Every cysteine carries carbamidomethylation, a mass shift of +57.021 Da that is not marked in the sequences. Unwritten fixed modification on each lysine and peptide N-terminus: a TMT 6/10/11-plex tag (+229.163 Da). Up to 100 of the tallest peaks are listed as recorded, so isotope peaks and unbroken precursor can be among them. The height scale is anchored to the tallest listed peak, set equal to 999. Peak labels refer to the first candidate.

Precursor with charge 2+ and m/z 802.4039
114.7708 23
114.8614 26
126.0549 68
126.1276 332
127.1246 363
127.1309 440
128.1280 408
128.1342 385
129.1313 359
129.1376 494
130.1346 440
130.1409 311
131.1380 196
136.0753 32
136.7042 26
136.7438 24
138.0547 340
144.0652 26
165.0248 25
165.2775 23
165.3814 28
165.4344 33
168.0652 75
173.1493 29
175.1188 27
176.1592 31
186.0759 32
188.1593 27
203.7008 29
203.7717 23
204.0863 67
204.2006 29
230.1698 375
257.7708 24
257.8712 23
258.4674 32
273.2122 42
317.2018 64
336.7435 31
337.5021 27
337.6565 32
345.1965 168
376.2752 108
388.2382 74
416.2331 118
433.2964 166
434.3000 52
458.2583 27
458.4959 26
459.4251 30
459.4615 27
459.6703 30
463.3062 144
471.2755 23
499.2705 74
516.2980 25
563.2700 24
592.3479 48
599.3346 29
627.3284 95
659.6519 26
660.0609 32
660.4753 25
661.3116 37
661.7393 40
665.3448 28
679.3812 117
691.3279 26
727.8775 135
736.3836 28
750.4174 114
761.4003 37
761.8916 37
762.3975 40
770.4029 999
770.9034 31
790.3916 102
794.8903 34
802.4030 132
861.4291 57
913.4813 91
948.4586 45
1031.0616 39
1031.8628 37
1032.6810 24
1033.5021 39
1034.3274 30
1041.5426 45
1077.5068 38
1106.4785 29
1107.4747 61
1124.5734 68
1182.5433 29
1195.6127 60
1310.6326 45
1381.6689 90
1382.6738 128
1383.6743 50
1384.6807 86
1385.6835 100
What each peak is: reporter (126.1276), reporter (127.1246), reporter (127.1309), reporter (128.1280), reporter (128.1342), reporter (129.1313), reporter (129.1376), reporter (130.1346), reporter (130.1409), reporter (131.1380), imm(Y) (136.0753), cleaved tag (230.1698), a1 (317.2018), b1 (345.1965), y1 (376.2752), a2 (388.2382), b2 (416.2331), y2 (463.3062), b3-CH4SO (499.2705), b3 (563.2700), y3 (592.3479), b4-CH4SO (627.3284), y4 (679.3812), b4 (691.3279), y5 (750.4174), prec-CH4SO^2+ (770.4029), prec-CH4SO^2+ isotope (770.9034), b5-CH4SO (790.3916), prec^2+ (802.4030), b6-CH4SO (861.4291), y6 (913.4813), b7-CH4SO (948.4586), y7 (1041.5426), b8-CH4SO (1077.5068), y8-CH4SO (1124.5734), y9-CH4SO (1195.6127)
Top candidate: DAM[Oxidation]QYASESK (very strong, 99%)
Modifications: oxidation on M3; Formula: C62[13C]8H112N14[15N]2O24S; Theoretical neutral mass: 1602.7965 Da; Bonds covered: 9 of 9; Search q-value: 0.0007; Observed mass: 1602.793 Da; Order taken from the database: none

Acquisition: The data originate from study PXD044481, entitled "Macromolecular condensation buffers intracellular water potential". Taxon: Mus musculus. Experimental condition: material: primary lung fibroblasts; tmt channels: control, hypoosmotic, hyperosmotic, low temperature, high temperature (duplicates) mixed in one run. Cleaved with trypsin. Data were collected with HCD fragmentation on Q Exactive.